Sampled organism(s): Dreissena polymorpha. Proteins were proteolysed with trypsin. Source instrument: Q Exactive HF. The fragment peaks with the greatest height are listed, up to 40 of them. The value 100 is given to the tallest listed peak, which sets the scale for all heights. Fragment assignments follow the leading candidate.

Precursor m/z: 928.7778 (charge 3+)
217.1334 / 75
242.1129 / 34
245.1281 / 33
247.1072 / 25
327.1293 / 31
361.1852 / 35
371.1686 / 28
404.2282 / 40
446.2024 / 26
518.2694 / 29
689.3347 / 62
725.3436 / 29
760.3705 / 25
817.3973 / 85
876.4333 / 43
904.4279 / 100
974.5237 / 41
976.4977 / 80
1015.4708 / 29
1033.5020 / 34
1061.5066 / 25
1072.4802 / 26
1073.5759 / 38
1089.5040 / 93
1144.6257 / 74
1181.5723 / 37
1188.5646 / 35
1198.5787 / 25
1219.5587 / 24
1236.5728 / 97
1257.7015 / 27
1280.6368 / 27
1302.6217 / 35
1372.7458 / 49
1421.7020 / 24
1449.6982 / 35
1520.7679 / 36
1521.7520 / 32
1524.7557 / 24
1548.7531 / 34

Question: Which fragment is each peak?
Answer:
* 404.2282 = y3
* 518.2694 = y4
* 689.3347 = y6
* 760.3705 = y7
* 817.3973 = y8
* 904.4279 = y9
* 1089.5040 = y11
* 1236.5728 = y12
* 1198.5787 = y22^2+
* 242.1129 = b3
* 446.2024 = b5
* 976.4977 = b9
* 1188.5646 = b11
* 1302.6217 = b12
* 1449.6982 = b13
* 725.3436 = b13^2+
* 1548.7531 = b14
* 1072.4802 = y11-NH3
* 1219.5587 = y12-NH3
* 371.1686 = b4-H2O
* 1520.7679 = a14
* 217.1334 = internal PF-CO
* 245.1281 = internal PF
* 327.1293 = internal PDN
* 361.1852 = internal NFV

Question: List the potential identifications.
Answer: SGPFGQVFRPDNFVFGQSGAGNNWAK
Est. probability: 99%
Runners-up: none found

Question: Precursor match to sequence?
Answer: m/z calculated: 928.7808. Resulting error: -3.2 ppm.

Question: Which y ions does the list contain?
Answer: y3, y4, y6, y7, y8, y9, y11, y12 and y22.

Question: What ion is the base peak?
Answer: The peak at m/z 904.4279 belongs to y9, i.e. the last 9 residues (SGAGNNWAK), charge 1+.

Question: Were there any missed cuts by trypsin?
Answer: It has none.